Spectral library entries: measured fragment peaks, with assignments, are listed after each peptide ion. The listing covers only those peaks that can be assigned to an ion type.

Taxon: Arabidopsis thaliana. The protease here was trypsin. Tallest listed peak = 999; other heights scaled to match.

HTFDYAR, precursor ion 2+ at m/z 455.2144
158.092(72) = y1-NH3
175.118(261) = y1
207.112(37) = internal-YA-CO
211.119(91) = a2
221.126(88) = internal-TF-CO
229.130(72) = y2-NH3
231.113(39) = internal-TF-H2O
235.107(48) = internal-YA
239.113(220) = b2
246.156(42) = y2
249.123(21) = internal-TF
251.103(45) = b4^2
263.102(19) = internal-FD
364.149(96) = internal-TFD
392.191(93) = y3-NH3
409.218(671) = y3
426.165(42) = internal-FDY
446.208(383) = precursor-H2O^2
483.194(73) = b4-H2O
501.206(42) = b4
507.217(55) = y4-NH3
524.246(134) = y4
664.268(19) = b5
671.312(656) = y5
754.346(80) = y6-H2O
772.359(999) = y6
Probability correct: 0.99